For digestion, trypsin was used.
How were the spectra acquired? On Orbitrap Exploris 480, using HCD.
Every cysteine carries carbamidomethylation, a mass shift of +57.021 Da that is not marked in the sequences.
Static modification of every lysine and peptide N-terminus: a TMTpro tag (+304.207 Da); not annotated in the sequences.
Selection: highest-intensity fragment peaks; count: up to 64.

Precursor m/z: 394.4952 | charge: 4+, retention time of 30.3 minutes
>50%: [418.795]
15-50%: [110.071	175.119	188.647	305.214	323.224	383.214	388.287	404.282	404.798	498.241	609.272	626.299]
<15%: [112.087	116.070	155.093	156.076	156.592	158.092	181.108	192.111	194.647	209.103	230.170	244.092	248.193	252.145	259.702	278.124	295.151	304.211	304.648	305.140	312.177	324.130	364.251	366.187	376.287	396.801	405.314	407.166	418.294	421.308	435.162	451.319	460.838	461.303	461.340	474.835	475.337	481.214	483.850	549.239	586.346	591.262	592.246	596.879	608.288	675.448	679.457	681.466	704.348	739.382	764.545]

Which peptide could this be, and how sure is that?
VKIQDAHR
Reliability: almost certain

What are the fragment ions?
- imm(H), 110.07
- imm(R-NH3), 112.09
- y2²⁺, 156.59
- y1-NH3, 158.09
- y1, 175.12
- internal AH-CO, 181.11
- y3²⁺, 192.11
- internal AH, 209.10
- internal QD, 244.09
- y2-NH3, 295.15
- y5-H2O²⁺, 304.65
- y5-NH3²⁺, 305.14
- tag ion, 305.21
- y2, 312.18
- internal DAH, 324.13
- y3-NH3, 366.19
- a1, 376.29
- y3, 383.21
- b1, 404.28
- b2²⁺, 418.80
- b3²⁺, 475.34
- y4-NH3, 481.21
- y4, 498.24
- y7²⁺, 586.35
- b5²⁺, 596.88
- y5-H2O, 608.29
- y5-NH3, 609.27
- y5, 626.30
- y6, 739.38

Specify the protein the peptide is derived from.
WD repeat-containing protein 1 (WDR1, O75083), residues 568 to 575.